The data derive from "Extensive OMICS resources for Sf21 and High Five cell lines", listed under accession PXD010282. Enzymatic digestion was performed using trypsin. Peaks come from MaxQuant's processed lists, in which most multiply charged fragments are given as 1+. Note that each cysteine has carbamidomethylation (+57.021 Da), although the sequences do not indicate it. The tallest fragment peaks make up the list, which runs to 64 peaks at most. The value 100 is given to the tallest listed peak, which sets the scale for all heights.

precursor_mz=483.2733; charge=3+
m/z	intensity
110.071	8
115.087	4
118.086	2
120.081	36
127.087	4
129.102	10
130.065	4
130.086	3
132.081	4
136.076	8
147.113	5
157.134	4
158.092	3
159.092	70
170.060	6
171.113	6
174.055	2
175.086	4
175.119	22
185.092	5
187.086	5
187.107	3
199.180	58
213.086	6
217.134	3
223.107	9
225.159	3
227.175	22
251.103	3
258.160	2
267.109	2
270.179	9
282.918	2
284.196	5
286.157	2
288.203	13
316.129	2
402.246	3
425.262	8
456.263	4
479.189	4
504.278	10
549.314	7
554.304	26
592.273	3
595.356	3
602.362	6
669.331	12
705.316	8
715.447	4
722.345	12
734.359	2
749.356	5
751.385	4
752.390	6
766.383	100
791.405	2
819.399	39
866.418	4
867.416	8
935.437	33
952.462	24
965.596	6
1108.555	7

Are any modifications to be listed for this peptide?
No, there is none to report.

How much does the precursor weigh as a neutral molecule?
A neutral mass of 1446.798 Da follows from (m/z − 1.00728) × 3.

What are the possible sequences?
ILLGVWPDEHIR 99%

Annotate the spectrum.
110.071 [immonium H]; 158.092 [y1-17]; 159.092 [immonium W]; 171.113 [internal LG]; 175.119 [y1]; 185.092 [internal PD-28]; 199.180 [a2]; 213.086 [internal PD]; 227.175 [b2]; 258.160 [internal VW-28]; 267.109 [internal EH]; 270.179 [internal LGV]; 284.196 [internal LLG]; 286.157 [internal VW]; 288.203 [y2]; 425.262 [y3]; 456.263 [internal LGVW]; 479.189 [internal PDEH]; 554.304 [y4]; 592.273 [internal PDEHI]; 669.331 [y5]; 749.356 [y6-17]; 766.383 [y6]; 935.437 [y7-17]; 952.462 [y7]; 1108.555 [y9]

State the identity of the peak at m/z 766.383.
The peak at m/z 766.383 comes from y6, that is, the last 6 residues (PDEHIR), charge 1+.

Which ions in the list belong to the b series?
b2.